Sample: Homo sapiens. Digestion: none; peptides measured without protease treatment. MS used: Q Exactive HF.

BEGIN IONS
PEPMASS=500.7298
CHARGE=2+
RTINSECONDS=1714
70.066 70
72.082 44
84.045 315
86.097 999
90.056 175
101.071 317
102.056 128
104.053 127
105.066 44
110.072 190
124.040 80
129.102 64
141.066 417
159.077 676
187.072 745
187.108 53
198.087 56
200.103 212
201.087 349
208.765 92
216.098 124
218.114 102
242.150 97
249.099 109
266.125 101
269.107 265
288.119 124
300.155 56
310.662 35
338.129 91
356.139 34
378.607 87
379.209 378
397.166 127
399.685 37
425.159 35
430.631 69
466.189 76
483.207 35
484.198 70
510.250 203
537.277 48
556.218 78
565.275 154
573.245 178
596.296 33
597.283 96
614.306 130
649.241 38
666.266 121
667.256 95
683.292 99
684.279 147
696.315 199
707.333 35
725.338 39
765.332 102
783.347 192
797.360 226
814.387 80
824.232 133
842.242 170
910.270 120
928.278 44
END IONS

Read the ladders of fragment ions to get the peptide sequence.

Precursor m/z 500.7298, charge 2+, neutral mass 999.445 Da.

y series read C-terminus first; origin at water plus a proton (19.018):
y1 90.056: +71.038 = A
y2 218.114: +128.058 = Q
y? 573.245: +355.131 = a stretch of undetermined residues
y? 814.387: +241.142 = a gap, perhaps L/I + Q
Last y ion to whole peptide (MH+): 186.07 = a gap, perhaps W, or A + D, or E + G

b series | from N-terminus | start H+ (1.007):
b? 187.072: +186.065 = a gap, perhaps W, or A + D, or E + G
b? 300.155: +113.083 = L/I
b? 565.275: +265.120 = a gap, perhaps H + Q
b? 696.315: +131.040 = M
b? 783.347: +87.032 = S
Spacing between the final b ion and MH+ minus water: 199.09 = a gap, perhaps A + Q

Given the precursor mass, the b ion at 300.155 and the y ion at 573.245 break bonds that are 128.06 apart: Q
Given the precursor mass, the b ion at 565.275 and the y ion at 573.245 break bonds that are 137.06 apart: H

Result: <186.065>LQHMSQA, incomplete where a mass is shown. L is written for L/I.

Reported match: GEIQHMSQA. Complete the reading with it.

186.065 = GE (calculated 186.064)
Total: 999.444 Da calculated, 999.445 Da from the precursor.

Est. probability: 99%
Identified fragments:
90.056: y1 +A
218.114: y2 +Q
573.245: y5 +HMS
814.387: y7 +IQ
187.072: b2 +GE
300.155: b3 +I
565.275: b5 +QH
696.315: b6 +M
783.347: b7 +S
200.103: y2-H2O
201.087: y2-NH3
288.119: y3-NH3
556.218: y5-NH3
683.292: y6-H2O
684.279: y6-NH3
797.360: y7-NH3
765.332: b7-H2O
159.077: a2
537.277: a5
198.087: internal SQ-H2O
216.098: internal SQ
242.150: internal IQ
266.125: internal QH
269.107: internal HM
338.129: internal HMS-H2O
356.139: internal HMS
379.209: internal IQH
397.166: internal QHM
484.198: internal QHMS
510.250: internal IQHM
84.045: imm(E-H2O)
86.097: imm(L/I)
101.071: imm(Q)
102.056: imm(E)
104.053: imm(M)
110.072: imm(H)